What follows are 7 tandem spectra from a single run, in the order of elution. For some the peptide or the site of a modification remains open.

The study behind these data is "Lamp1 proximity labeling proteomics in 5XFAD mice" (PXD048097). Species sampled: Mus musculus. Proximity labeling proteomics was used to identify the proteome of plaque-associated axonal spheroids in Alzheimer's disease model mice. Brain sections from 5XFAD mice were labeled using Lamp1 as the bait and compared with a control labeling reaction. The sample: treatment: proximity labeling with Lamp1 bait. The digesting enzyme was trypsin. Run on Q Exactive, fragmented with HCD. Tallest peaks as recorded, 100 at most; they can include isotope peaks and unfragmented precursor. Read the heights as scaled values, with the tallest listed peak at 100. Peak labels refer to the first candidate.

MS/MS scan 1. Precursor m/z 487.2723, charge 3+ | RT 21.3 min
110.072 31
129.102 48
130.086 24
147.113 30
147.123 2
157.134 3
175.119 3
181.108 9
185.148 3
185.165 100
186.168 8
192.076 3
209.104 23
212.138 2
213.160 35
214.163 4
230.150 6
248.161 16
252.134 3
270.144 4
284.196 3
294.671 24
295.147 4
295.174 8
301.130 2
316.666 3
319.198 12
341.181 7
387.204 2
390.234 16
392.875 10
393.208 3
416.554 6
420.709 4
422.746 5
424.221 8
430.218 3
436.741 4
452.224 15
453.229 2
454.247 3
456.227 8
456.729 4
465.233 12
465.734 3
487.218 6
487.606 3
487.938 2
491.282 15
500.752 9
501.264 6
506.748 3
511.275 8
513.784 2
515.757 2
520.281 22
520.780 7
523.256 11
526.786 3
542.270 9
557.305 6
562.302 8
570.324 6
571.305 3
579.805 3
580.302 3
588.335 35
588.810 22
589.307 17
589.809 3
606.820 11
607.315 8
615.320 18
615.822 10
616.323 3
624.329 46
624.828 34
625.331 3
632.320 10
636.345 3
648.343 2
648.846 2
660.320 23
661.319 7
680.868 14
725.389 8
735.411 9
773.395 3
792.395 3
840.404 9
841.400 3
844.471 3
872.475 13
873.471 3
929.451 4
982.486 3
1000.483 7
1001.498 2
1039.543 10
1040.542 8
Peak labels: a2+ 185.17; y1-H2O+ 129.10; y12++ 624.33; b2+ 213.16; y6+ 588.34; y12++ M+1 624.83; imm(H) 110.07; y1+ 147.11; y1-NH3+ 130.09; y6++ 294.67; internal-AH 209.10; y10++ 520.28; y11++ 588.81; y12-H2O++ 615.32; y11++ M+1 589.31; y2+ 248.16; y4+ 390.23; internal-HGK[+14.0157]D 452.22; y5+ 491.28; y13++ 680.87; b8+ 872.48; y3+ 319.20; b12++ 606.82; y11+++ 392.88; y10+ 1039.54; y12-H2O++ M+1 615.82; b7+ 735.41; internal-AH-CO 181.11; y10-H2O++ 511.28; a2+ M+1 186.17; y10+ M+1 1040.54; b11-H2O++ 562.30; y6++ M+1 295.17; y7+ 725.39; internal-PTAA 341.18; y10++ M+1 520.78; y2-H2O+ 230.15; y12+++ 416.55; y6-H2O+ 570.32; internal-PTA 270.14; b8++ 436.74; y8++ 420.71; b2+ M+1 214.16; y13+++ 454.25; b11++ 571.31; y11++ M+2 589.81; internal-PTA-H2O 252.13; y11+++ M+1 393.21; y12++ M+2 625.33; y11-H2O++ 579.81; b10-H2O++ 526.79; y12-H2O++ M+2 616.32; y11-H2O++ M+1 580.30; b3+ 284.20; internal-HGK[+14.0157]D M+1 453.23; b13-NH3++ 648.85; b13-H2O++ 648.34
Suggested sequence: VIAHGK[+14.0157]DHPTAATK [80%] / VIAHGKD[+14.0157]HPTAATK [5%]

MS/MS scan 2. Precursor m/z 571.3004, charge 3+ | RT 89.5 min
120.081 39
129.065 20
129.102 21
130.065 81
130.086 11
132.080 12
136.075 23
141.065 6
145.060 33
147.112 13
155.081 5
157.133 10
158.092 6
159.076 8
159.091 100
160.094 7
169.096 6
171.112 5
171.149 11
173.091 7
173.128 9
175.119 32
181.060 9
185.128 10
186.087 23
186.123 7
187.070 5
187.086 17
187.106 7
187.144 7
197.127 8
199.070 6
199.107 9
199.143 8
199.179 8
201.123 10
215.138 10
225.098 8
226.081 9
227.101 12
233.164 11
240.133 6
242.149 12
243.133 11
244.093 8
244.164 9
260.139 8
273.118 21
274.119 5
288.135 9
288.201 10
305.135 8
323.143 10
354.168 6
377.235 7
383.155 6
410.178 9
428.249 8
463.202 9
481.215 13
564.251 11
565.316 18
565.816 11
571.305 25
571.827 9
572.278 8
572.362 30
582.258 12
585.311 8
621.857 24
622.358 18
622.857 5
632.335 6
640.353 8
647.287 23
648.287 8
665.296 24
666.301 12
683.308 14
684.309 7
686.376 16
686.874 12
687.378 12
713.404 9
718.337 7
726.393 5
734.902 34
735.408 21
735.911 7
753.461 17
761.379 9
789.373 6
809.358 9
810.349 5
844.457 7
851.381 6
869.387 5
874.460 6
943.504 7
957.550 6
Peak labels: imm(F) 120.08; y12++ 734.90; y1+ 175.12; parent+++ 571.31; y10++ 621.86; y12++ M+1 735.41; y10++ M+1 622.36; y9++ 565.32; y11++ 686.38; y11++ M+2 687.38; y11++ M+1 686.87; y9++ M+1 565.82; b2-H2O+ 226.08; b2+ 244.09; y5+ 585.31; y12++ M+2 735.91; y1-NH3+ 158.09; y10++ M+2 622.86; y12-NH3++ 726.39
Suggested sequence: ENPELFQLRPAQNR [90%]

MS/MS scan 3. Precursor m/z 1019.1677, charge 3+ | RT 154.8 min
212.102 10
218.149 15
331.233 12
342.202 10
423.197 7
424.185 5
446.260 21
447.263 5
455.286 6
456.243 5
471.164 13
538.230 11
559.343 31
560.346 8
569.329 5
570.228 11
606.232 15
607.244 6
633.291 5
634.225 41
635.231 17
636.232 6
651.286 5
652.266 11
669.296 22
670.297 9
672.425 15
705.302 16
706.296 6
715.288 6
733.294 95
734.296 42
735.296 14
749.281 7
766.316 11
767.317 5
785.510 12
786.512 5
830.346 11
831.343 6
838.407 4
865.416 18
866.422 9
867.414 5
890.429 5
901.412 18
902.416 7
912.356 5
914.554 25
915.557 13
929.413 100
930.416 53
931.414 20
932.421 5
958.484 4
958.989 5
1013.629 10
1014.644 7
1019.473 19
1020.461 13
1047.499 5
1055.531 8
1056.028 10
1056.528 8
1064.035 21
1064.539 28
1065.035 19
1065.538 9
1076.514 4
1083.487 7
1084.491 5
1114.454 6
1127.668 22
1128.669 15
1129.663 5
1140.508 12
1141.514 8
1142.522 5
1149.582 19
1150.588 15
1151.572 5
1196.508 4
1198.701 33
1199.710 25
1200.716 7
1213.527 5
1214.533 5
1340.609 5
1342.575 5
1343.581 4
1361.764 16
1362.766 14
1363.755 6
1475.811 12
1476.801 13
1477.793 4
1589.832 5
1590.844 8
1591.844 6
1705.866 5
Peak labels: b8+ 929.41; b6+ 733.29; b8+ M+1 930.42; b6+ M+1 734.30; b5+ 634.23; y11+ 1198.70; y5+ 559.34; y20++ M+1 1064.54; y8+ 914.55; y11+ M+1 1199.71; y10+ 1127.67; b6-CH4SO+ 669.30; y20++ 1064.04; y4+ 446.26; b8+ M+2 931.41; y20++ M+2 1065.04; b8-CH4SO+ 865.42; b5+ M+1 635.23; a6+ 705.30; y12+ 1361.76; y10+ M+1 1128.67; y6+ 672.43; y2+ 218.15; a5+ 606.23; y12+ M+1 1362.77; b6+ M+2 735.30; y8+ M+1 915.56; b4+ 471.16; y3+ 331.23; y13+ 1475.81; y7+ 785.51; b11+ 1140.51; b7+ 830.35; b5-CH4SO+ 570.23; internal-VEL 342.20; internal-PN 212.10; y20-NH3++ M+1 1056.03; y9+ 1013.63; y20++ M+3 1065.54; b6-CH4SO+ M+1 670.30; b8-CH4SO+ M+1 866.42; y5+ M+1 560.35; y20-NH3++ M+2 1056.53; b11+ M+1 1141.51; y20-NH3++ 1055.53; y14+ 1590.84; b10+ 1083.49; internal-PGGPN 423.20; y11+ M+2 1200.72; internal-VELI 455.29; b6-H2O+ 715.29; y14+ M+1 1591.84; b7+ M+1 831.34; b5+ M+2 636.23; y7+ M+1 786.51; y4+ M+1 447.26; y17++ M+1 958.99; b8+ M+3 932.42; b10+ M+1 1084.49; b11+ M+2 1142.52; internal-NVEL 456.24; y17++ 958.48; b11-CH4SO+ 1076.51
Suggested sequence: M[+15.9949]ADHYVPVPGGPNNN[+0.9840]NYANVELILDIAK [30%] / M[+15.9949]ADHYVPVPGGPN[+0.9840]NNNYANVELILDIAK [25%] / M[+15.9949]ADHYVPVPGGPNN[+0.9840]NNYANVELILDIAK [25%] / M[+15.9949]ADHYVPVPGGPNNNN[+0.9840]YANVELILDIAK [15%]

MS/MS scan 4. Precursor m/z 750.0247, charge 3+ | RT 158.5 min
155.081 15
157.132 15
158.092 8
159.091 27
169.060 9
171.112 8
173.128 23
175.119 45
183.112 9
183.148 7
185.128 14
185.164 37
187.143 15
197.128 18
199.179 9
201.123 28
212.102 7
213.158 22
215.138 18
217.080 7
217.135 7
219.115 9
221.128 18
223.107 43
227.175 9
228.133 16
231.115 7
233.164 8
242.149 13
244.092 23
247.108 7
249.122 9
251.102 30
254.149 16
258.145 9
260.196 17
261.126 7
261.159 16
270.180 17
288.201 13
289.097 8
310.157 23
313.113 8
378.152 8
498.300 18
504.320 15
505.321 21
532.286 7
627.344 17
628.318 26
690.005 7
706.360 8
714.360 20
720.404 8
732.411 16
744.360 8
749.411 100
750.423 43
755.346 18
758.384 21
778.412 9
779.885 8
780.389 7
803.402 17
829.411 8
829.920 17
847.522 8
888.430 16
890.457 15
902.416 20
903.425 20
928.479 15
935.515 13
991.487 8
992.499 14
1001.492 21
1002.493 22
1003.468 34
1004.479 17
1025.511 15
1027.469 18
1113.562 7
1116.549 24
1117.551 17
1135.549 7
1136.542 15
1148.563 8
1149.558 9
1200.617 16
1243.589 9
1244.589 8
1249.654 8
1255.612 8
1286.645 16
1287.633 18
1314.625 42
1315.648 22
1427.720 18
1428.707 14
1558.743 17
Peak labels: y9+ 1314.63; b3+ 244.09; y6+ 758.38; y10++ 714.36; y10+ 1427.72; y4+ 498.30; y2+ 260.20; y11+ 1558.74; y5+ 627.34; y8+ 1243.59; b4-H2O+ 313.11; y11++ 779.89; parent-NH3+++ 744.36; y8+ M+1 1244.59; y12++ 829.41; y11++ M+1 780.39
Suggested sequence: AGDSLM[+15.9949]VMIAMK[+226.0776]MEHTIK [90%]

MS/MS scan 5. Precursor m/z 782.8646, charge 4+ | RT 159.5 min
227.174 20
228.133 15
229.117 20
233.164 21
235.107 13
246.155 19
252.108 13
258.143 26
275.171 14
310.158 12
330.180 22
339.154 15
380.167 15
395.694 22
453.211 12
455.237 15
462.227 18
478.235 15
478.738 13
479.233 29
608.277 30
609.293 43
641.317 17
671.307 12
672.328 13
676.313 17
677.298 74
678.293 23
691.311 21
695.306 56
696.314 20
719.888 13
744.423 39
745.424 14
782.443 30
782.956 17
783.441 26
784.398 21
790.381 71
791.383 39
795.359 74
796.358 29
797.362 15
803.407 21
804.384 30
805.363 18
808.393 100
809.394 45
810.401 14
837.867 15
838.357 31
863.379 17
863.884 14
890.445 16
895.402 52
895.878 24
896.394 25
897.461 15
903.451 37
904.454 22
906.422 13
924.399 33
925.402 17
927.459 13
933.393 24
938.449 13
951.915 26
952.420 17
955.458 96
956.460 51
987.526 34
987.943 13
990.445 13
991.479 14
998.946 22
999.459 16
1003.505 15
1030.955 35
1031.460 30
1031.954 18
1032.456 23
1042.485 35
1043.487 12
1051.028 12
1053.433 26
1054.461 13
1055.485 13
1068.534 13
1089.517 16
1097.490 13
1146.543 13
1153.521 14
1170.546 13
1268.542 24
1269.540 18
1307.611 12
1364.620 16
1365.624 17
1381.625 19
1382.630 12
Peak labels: b7+ 808.39; b8+ 955.46; b6-H2O+ 677.30; b7-H2O+ 790.38; b6+ 695.31; b8+ M+1 956.46; b7+ M+1 809.39; b7-H2O+ M+1 791.38; y6+ 744.42; y8+ 1042.49; y17++ 1030.96; y17++ M+1 1031.46; b5+ 608.28; b4+ 479.23; y15++ 951.92; y2-NH3+ 258.14; y17++ M+3 1032.46; b7-H2O++ 395.69; b6+ M+1 696.31; internal-VE 229.12; y17++ M+2 1031.95; y15++ M+1 952.42; y11+ M+1 1365.62; y11+ 1364.62; b3+ 380.17; b6-H2O++ 339.15; b8++ 478.24; y13++ 837.87; internal-QV 228.13; y9-NH3+ 1153.52; y2+ 275.17; b7+ M+2 810.40; y6+ M+1 745.42; y9+ 1170.55; b8++ M+1 478.74; a8+ 927.46; b2+ 252.11; b9+ 1068.53; parent+++ 1043.49; y10+ 1307.61
Suggested sequence: HNQVESIFLSAIDM[+15.9949]YGHQFC[+47.9847]IENLQK [90%]

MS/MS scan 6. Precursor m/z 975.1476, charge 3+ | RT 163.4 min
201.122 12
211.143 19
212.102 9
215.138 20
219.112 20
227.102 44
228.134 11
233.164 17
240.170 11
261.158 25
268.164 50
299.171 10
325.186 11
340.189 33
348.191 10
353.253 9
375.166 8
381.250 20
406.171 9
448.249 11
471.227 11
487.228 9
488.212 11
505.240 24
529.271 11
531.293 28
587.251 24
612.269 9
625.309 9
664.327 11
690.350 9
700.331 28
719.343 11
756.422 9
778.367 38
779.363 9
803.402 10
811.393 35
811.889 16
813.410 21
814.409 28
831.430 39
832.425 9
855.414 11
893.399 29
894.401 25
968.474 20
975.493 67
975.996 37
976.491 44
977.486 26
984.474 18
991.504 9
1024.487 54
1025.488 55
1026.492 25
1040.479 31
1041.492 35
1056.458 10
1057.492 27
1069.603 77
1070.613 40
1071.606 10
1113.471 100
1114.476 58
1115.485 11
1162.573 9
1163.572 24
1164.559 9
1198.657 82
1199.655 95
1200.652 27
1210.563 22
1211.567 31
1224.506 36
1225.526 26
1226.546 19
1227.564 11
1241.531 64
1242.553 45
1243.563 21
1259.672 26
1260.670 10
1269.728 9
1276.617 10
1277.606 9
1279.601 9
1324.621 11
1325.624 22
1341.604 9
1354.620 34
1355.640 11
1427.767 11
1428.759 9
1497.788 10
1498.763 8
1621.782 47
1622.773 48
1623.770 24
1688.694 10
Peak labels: y10+ 1113.47; y11+ 1241.53; y10+ M+1 1114.48; internal-PGL 268.16; y15+ M+1 1622.77; y15+ 1621.78; b7+ 831.43; y7+ 778.37; y11-NH3+ 1224.51; y15++ 811.39; y12+ 1354.62; internal-LPE 340.19; b9-NH3+ 1040.48; y8+ 893.40; b6-H2O+ 700.33; b7-NH3+ 814.41; y8+ M+1 894.40; b5-H2O+ 587.25; y15+ M+2 1623.77; b7-H2O+ 813.41; internal-PGLI 381.25; y15++ M+1 811.89; y4+ 448.25; y10+ M+2 1115.49; internal-PEIM 471.23; y6+ 664.33; internal-IQG 299.17; y9+ 1056.46; y11-H2O++ 612.27; internal-LNM[+15.9949] 375.17
Suggested sequence: ETLNM[+15.9949]LLPEIMPGLIQGYDNSESSVR at M+1 [90%]

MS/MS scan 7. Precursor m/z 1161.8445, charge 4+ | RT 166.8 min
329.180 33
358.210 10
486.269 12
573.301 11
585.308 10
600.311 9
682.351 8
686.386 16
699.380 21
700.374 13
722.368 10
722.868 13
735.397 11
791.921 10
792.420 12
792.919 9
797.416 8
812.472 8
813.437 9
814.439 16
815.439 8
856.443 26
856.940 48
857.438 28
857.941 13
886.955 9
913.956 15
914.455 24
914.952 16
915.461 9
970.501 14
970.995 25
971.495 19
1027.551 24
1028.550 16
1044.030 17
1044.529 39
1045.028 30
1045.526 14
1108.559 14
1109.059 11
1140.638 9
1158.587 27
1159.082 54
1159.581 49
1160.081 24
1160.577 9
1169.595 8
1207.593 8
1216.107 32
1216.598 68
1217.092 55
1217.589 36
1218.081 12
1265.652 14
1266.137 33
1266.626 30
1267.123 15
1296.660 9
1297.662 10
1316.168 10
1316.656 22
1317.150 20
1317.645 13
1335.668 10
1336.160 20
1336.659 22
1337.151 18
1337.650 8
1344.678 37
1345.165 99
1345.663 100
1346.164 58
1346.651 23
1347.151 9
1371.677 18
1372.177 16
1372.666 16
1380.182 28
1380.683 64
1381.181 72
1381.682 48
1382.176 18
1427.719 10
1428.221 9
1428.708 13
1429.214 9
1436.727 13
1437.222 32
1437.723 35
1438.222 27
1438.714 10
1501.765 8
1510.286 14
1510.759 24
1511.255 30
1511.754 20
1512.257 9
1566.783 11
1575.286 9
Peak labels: y23++ M+1 1345.66; y23++ 1345.17; y24++ M+1 1381.18; y20++ 1216.60; y24++ 1380.68; y23++ M+2 1346.16; y20++ M+1 1217.09; y19++ 1159.08; y19++ M+1 1159.58; y24++ M+2 1381.68; y14++ 856.94; y17++ 1044.53; y20++ M+2 1217.59; y25++ M+1 1437.72; b3+ 329.18; y21++ 1266.14; y25++ 1437.22; y17++ M+1 1045.03; y26++ M+1 1511.26; y14++ M+1 857.44; y25++ M+2 1438.22; y16++ 971.00; y15++ 914.46; y26++ 1510.76; y19++ M+2 1160.08; b9+ 1027.55; y22++ 1316.66; y23-H2O++ M+1 1336.66; internal-PFLQNV 699.38; y22++ M+1 1317.15; y26++ M+2 1511.75; y23-H2O++ 1336.16; y16++ M+1 971.50; y24-H2O++ 1371.68; y24++ M+3 1382.18; y23-H2O++ M+2 1337.15; b9+ M+1 1028.55; y24-H2O++ M+1 1372.18; b7+ 814.44; b6+ 686.39; y15++ M+1 914.95; y17++ M+2 1045.53; y18++ 1108.56; y22++ M+2 1317.65; y14++ M+2 857.94; internal-PFLQ 486.27; y13++ 792.42; y20++ M+3 1218.08; b5+ 573.30; y18++ M+1 1109.06; y25++ M+3 1438.71; y5+ 585.31; internal-IPF 358.21; internal-PFLQN 600.31; y13++ M+1 792.92; y15++ M+2 915.46; b10+ 1140.64; y19++ M+3 1160.58; y26++ M+3 1512.26; y20-H2O++ 1207.59; b7-NH3+ 797.42; y23-H2O++ M+3 1337.65; b7+ M+1 815.44; y26-H2O++ 1501.77
Suggested sequence: TNIPFLQNVLNNQQFLAGTVDTQFIDEN[+0.9840]PELFQLRPAQNR [30%] / TNIPFLQNVLNNQQFLAGTVDTQFIDENPELFQLRPAQN[+0.9840]R [30%] / TNIPFLQNVLNNQQFLAGTVDTQFIDENPELFQ[+0.9840]LRPAQNR [20%] / TNIPFLQNVLNNQQFLAGTVDTQFIDENPELFQLRPAQ[+0.9840]NR [15%]